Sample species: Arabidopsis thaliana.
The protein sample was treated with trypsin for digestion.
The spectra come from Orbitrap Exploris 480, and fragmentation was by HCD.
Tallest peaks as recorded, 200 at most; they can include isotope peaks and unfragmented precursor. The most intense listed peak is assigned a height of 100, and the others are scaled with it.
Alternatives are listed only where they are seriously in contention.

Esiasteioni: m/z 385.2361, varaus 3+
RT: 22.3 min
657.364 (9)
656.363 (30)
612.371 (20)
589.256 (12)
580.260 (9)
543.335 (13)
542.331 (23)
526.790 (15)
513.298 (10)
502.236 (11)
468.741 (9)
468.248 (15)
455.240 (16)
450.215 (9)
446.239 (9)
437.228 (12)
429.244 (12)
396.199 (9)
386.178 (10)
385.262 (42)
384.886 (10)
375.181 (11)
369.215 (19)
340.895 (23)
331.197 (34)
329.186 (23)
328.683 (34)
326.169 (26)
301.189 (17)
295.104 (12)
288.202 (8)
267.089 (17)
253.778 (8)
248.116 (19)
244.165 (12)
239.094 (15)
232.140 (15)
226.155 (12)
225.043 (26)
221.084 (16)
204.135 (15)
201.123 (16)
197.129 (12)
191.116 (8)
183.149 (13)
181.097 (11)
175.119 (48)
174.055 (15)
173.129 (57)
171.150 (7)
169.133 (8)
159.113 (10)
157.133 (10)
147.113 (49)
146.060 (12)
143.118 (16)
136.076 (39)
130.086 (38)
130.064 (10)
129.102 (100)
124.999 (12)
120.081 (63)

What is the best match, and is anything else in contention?
1. KPTVSVIQGPK (prob. 99%)

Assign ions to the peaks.
| m/z | ion |
|---|---|
| 129.102 | y1-H2O |
| 130.086 | y1-NH3 |
| 147.113 | y1 |
| 226.155 | b2 |
| 244.165 | y2 |
| 301.189 | y3 |
| 429.244 | y4 |
| 513.298 | b5 |
| 542.331 | y5 |
| 543.335 | y5 iso1 |
| 612.371 | b6 |

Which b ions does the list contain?
b2, b5 and b6.

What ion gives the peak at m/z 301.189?
The identity of the m/z 301.189 peak is y3: the last 3 residues (GPK), charge 1+.

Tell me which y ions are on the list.
y1, y2, y3, y4 and y5.

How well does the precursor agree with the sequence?
The theoretical m/z is 385.2362, which gives an error of -0.2 ppm.